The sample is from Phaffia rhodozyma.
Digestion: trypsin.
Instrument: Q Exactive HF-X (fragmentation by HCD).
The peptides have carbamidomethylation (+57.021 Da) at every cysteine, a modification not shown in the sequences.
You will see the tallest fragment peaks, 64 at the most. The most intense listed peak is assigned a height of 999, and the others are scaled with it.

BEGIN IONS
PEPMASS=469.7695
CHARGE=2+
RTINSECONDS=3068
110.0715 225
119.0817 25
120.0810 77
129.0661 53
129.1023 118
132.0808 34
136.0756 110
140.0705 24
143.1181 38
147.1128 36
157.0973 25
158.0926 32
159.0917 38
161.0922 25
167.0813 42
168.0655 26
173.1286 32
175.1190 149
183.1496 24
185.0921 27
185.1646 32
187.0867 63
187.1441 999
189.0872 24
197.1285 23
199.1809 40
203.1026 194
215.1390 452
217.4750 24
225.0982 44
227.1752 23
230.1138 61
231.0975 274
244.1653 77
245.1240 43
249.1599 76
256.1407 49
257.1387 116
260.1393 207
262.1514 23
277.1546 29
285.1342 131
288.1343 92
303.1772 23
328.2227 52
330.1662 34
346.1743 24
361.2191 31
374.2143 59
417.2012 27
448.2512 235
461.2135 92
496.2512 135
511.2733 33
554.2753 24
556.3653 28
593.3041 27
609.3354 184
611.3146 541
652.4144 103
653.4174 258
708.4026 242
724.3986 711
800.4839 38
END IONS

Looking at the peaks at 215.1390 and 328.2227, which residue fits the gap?
gap=113.0837; residue=leucine or isoleucine (L/I); residue mass=113.0841

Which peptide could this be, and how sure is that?
- TLLYSVSR (0.99)

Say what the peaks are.
175.1190 y1, 262.1514 y2, 361.2191 y3, 448.2512 y4, 611.3146 y5, 724.3986 y6, 215.1390 b2, 328.2227 b3, 158.0926 y1-17, 245.1240 y2-17, 593.3041 y5-18, 197.1285 b2-18, 187.1441 a2, 199.1809 int(LL-28), 227.1752 int(LL), 249.1599 int(LY-28), 277.1546 int(LY), 136.0756 immonium Y
Apparently also in the isolation window: TEVLSSFR [z=2] - 231.0975 b2, 330.1662 b3, 496.2512 y4, 609.3354 y5, 708.4026 y6